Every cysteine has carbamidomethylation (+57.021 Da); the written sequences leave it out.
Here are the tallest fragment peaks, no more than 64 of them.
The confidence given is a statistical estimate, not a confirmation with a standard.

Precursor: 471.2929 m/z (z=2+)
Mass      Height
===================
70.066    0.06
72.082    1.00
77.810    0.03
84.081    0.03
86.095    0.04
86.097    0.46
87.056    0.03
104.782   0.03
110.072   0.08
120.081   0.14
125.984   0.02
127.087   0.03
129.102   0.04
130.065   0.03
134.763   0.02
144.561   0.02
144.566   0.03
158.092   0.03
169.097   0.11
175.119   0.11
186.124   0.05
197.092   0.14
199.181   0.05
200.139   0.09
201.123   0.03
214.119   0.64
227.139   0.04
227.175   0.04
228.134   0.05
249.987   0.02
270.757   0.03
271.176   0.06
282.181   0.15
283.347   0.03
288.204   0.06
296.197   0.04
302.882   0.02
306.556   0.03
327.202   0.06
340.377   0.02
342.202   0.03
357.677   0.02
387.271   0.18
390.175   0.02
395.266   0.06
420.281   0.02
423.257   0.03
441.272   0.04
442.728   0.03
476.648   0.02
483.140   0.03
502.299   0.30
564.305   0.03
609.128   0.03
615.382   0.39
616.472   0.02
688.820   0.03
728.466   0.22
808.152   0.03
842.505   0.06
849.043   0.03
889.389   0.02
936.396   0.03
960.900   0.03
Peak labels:
m/z 72.082: imm(V)
m/z 86.097: imm(L/I)
m/z 87.056: imm(N)
m/z 158.092: y1-NH3+
m/z 175.119: y1+
m/z 186.124: a2+
m/z 197.092: b2-NH3+
m/z 199.181: internal IL-CO
m/z 200.139: internal NI-CO
m/z 214.119: b2+
m/z 227.175: internal IL
m/z 228.134: internal NI
m/z 271.176: y2-NH3+
m/z 288.204: y2+
m/z 327.202: b3+
m/z 342.202: internal ILD
m/z 387.271: y3+
m/z 423.257: b4-NH3+
m/z 441.272: internal ILDV
m/z 502.299: y4+
m/z 615.382: y5+
m/z 728.466: y6+
m/z 842.505: y7+
Candidate peptides:
1. VNILDVIR | firm
Modified residues: none; Molecular formula: C42H76N12O12; Error: +0.7 ppm; Cleavages seen: 7 of 7; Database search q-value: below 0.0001; Measured neutral mass: 940.571 Da

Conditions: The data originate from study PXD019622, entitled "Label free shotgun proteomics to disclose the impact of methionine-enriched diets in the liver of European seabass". Sample source (organism): Dicentrarchus labrax. Experimental condition: material: liver; time: 85 days of feeding. Digested with trypsin. Mass spectrometer used: Q Exactive.